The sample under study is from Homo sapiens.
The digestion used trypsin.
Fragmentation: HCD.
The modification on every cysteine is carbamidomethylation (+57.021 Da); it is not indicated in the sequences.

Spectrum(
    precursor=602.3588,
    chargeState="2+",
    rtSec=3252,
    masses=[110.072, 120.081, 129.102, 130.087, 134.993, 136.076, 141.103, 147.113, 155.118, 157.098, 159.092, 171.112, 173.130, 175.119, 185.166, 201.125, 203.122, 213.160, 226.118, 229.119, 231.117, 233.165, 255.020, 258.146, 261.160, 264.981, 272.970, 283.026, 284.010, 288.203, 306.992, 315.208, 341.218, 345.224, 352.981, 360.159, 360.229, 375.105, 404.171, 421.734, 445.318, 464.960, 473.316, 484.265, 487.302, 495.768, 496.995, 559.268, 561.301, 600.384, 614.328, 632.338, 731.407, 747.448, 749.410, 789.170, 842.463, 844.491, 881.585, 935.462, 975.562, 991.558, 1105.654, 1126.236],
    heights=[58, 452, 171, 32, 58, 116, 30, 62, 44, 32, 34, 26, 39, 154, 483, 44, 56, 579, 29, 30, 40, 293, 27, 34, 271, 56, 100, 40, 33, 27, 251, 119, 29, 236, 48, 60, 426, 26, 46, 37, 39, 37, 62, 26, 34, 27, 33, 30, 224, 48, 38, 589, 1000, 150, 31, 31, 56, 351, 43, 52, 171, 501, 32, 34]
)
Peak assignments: y1 (175.12) | y3 (345.22) | y5 (561.30) | y6 (632.34) | y7 (731.41) | y8 (844.49) | y9 (991.56) | b2 (213.16) | b3 (360.23) | b4 (473.32) | y6-18 (614.33) | a2 (185.17) | a4 (445.32) | internal VA (171.11) | internal DL-28 (201.13) | internal DL (229.12) | internal LF-28 (233.17) | internal LF (261.16) | F immonium (120.08)
Assignment: VLFIVATDLGR 99%
PTMs: none; Chemical formula: C56H94N14O15; Calculated mass: 1202.7023 Da; Error: +0.6 ppm; Explained intensity: 69%; Backbone bonds with an ion: 7 of 10; Protein's organism: Homo sapiens; Neutral mass: 1202.703 Da; Residues whose order the peaks leave open: V1-L2, T7-D8, L9-G10